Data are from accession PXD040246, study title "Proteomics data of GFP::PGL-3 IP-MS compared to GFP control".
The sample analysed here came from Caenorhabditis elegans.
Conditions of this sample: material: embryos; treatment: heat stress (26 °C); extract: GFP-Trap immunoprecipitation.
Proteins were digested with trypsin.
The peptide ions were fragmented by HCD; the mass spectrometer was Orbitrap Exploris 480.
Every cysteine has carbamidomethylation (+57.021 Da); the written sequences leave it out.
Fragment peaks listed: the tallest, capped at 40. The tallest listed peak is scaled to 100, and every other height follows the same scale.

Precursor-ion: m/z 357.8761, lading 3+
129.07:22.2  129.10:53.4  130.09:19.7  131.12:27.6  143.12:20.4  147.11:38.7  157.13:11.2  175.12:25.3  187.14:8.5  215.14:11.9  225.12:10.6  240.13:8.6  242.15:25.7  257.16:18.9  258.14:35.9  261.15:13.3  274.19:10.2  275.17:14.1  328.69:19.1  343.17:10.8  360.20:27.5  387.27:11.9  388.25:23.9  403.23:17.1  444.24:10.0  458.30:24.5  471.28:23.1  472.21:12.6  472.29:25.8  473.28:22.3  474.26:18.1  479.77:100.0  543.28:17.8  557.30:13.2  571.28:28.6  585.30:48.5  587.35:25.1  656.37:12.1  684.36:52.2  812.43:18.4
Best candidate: LARDEVLQK (secure)
Modified residues: none
Calculated monoisotopic mass: 1070.6084 Da
Error: -1.8 ppm
Matched intensity: 51%
Cleavages seen: 6 of 8
Observed mass: 1070.606 Da
Peak labels: 129.10 y1-H2O; 130.09 y1-NH3; 147.11 y1; 157.13 a2; 257.16 y2-H2O; 258.14 y2-NH3; 275.17 y2; 343.17 internal ARD; 388.25 y3; 444.24 y7²⁺; 472.21 internal ARDE; 479.77 y8²⁺; 557.30 a5; 585.30 b5; 656.37 a6; 684.36 b6